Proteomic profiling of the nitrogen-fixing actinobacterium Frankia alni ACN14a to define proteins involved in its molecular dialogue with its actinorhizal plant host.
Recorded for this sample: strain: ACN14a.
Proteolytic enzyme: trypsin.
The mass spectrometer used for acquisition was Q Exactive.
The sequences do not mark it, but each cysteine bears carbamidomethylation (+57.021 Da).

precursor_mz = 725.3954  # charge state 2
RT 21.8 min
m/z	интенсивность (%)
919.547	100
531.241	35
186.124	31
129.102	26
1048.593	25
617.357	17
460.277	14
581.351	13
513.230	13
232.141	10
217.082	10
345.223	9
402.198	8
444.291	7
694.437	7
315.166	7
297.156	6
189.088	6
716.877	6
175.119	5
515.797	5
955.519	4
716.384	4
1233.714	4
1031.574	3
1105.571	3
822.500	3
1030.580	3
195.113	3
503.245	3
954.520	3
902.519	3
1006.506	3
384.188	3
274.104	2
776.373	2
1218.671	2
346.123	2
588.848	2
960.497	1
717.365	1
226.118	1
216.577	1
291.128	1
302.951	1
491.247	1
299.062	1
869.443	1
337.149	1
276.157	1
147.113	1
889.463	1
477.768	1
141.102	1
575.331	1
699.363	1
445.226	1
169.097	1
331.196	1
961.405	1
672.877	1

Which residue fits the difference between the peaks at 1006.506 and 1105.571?
The gap is 99.065, which matches valine (V), residue mass 99.068.

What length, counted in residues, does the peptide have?
The peptide has 13 residues.

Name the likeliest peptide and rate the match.
SEGKEPQLHVIGR
Reliability: almost certain, 99%

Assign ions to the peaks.
175.12: y1, 186.12: int. GK, 189.09: a2, 217.08: b2, 226.12: int. PQ, 232.14: y2, 274.10: b3, 297.16: int. EGK-18, 315.17: int. EGK, 345.22: y3, 384.19: b4-18, 402.20: b4, 444.29: y4, 460.28: y8^2, 503.25: a5, 513.23: b5-18, 515.80: y9-18^2, 531.24: b5, 575.33: int. PQLHV, 581.35: y5, 588.85: y10^2, 617.36: y11^2, 672.88: y12-18^2, 694.44: y6, 716.38: parent-18^2, 716.88: parent-17^2, 822.50: y7, 869.44: b8, 902.52: y8-17, 919.55: y8, 1006.51: b9, 1030.58: y9-18, 1031.57: y9-17, 1048.59: y9, 1105.57: b10, 1233.71: y11

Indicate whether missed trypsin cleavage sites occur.
Missed cleavage count: 1; located after K4.

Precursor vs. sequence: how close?
Theory gives m/z 725.3941; the error is then +1.8 ppm.

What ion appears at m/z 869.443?
m/z 869.443 is assigned as b8, that is, the first 8 residues (SEGKEPQL), charge 1+.

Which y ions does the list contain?
y1, y2, y3, y4, y5, y6, y7, y8, y9, y10 and y11.